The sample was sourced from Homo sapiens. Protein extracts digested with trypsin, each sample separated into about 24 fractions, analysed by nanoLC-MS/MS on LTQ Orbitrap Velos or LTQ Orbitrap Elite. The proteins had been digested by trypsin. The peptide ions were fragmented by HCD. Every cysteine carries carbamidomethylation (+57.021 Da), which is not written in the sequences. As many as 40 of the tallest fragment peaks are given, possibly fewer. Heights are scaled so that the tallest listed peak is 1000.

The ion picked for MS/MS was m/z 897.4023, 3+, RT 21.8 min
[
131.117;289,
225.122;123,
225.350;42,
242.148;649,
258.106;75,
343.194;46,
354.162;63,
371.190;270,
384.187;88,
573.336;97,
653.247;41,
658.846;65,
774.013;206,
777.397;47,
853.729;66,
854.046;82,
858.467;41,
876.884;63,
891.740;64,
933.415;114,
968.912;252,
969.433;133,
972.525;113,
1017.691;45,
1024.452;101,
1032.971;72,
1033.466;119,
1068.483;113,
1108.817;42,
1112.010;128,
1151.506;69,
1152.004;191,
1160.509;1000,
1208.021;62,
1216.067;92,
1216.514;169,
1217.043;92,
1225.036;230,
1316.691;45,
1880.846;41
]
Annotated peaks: b2-17 225.122 | b2 242.148 | a3 343.194 | b3-17 354.162 | b3 371.190 | int(PSAQ) 384.187 | y5 573.336 | y12^2 658.846 | y21^3 774.013 | y8 858.467 | p-17^3 891.740 | y16^2 933.415 | y17^2 968.912 | y9 972.525 | y18-17^2 1024.452 | y18^2 1032.971 | y18^2 M+1 1033.466 | y19^2 1068.483 | y20^2 1112.010 | y21-18^2 1151.506 | b21^2 1152.004 | y21^2 1160.509 | y22-17^2 1216.514 | y22^2 1225.036 | y12 1316.691
Peptide call: LQEPSAQANCCDSEKNGDIGQQIK (confident, 99%)
Molecular formula: C107H176N34O43S2
Monoisotopic mass: 2689.2072 Da
Error: -8.2 ppm
Matched intensity: 79%
Bond coverage: 12 of 23
Neutral mass: 2689.185 Da